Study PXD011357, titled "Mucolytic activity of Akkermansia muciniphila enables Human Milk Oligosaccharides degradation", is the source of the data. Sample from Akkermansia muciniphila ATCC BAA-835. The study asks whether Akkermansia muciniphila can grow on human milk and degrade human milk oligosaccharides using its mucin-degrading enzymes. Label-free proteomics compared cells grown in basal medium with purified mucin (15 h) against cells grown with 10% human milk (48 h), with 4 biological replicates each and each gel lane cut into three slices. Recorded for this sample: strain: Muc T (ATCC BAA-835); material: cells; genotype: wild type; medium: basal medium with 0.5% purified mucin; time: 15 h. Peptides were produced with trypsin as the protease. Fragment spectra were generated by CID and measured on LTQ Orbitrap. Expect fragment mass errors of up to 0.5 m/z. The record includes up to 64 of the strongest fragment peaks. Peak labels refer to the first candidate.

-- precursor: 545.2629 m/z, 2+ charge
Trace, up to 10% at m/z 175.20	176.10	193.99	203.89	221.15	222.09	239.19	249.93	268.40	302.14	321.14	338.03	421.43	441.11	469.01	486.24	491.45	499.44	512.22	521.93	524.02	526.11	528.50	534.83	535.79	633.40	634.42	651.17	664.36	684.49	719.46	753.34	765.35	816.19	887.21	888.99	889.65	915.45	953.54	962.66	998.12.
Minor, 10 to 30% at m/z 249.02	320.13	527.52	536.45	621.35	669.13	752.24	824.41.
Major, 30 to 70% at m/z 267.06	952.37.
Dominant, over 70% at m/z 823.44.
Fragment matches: 175.20 -> y1 +R, 421.43 -> y3 +FV, 621.35 -> y5 +AE, 752.24 -> y6 +M, 823.44 -> y7 +A, 952.37 -> y8 +E, 267.06 -> b2 +HE, 338.03 -> b3 +A, 469.01 -> b4 +M, 669.13 -> b6 +AE, 816.19 -> b7 +F, 915.45 -> b8 +V, 249.02 -> b2-H2O, 320.13 -> b3-H2O, 239.19 -> a2, 536.45 -> precursor-H2O^2, 753.34 -> y6+i, 824.41 -> y7+i, 953.54 -> y8+i
ID: HEAMAEFVR
Match probability: 99%
Lower-ranked matches: none
Molecular formula: C47H72N14O14S; Error: +3.6 ppm; Intensity explained: 80%; Backbone bonds with an ion: 7 of 8; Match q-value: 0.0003; From protein: Alanine--glyoxylate transaminase (Amuc_0703, B2UQ05); Position in protein: 265-273; Stretches of unproven order: A5-E6